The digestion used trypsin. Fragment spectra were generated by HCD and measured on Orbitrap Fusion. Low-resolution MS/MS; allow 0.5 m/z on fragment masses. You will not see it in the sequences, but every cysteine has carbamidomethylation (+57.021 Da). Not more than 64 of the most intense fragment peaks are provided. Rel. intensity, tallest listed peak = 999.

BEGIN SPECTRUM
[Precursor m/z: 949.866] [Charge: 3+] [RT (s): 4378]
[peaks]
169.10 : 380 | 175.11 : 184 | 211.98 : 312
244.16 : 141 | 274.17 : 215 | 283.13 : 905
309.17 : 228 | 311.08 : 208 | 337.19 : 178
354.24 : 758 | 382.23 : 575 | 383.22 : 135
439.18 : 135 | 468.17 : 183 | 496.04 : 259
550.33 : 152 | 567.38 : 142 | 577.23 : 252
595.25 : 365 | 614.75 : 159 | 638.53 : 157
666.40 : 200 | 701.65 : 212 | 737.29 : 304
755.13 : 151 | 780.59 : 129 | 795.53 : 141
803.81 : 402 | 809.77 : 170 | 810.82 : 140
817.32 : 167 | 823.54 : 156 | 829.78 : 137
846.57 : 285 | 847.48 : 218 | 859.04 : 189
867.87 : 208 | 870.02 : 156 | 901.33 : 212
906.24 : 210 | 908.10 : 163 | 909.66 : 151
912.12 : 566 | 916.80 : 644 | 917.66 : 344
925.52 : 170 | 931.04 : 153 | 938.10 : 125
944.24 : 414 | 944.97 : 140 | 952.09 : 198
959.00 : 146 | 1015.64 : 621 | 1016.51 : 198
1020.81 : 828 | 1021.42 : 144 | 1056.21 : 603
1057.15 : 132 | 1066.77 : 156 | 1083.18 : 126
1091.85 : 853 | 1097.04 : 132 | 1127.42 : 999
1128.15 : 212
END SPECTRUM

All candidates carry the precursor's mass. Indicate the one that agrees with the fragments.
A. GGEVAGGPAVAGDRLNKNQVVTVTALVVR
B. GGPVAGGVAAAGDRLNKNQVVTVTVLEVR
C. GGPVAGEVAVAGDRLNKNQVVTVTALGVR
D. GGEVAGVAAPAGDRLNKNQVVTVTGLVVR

GGPVAGGVAAAGDRLNKNQVVTVTVLEVR, choice B.

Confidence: 99%
Fragment annotation:
y1	175.11
b3	211.98
y2	274.17
b4	311.08
b5	382.23
b5 13C	383.22
b6	439.18
a7	468.17
b7	496.04
b8-H2O	577.23
b8	595.25
b9	666.40
b10	737.29
b18++ or y23+++	803.81
y25+++	846.57
b19++	867.87
b20-H2O++	908.10
y27+++	912.12
b20++ or y8	916.80
y28+++	931.04
p-H2O+++	944.24
y9	1015.64
y9 13C	1016.51
y18++	1020.81
y19++	1056.21
b23++	1066.77
y20++	1091.85
y21++	1127.42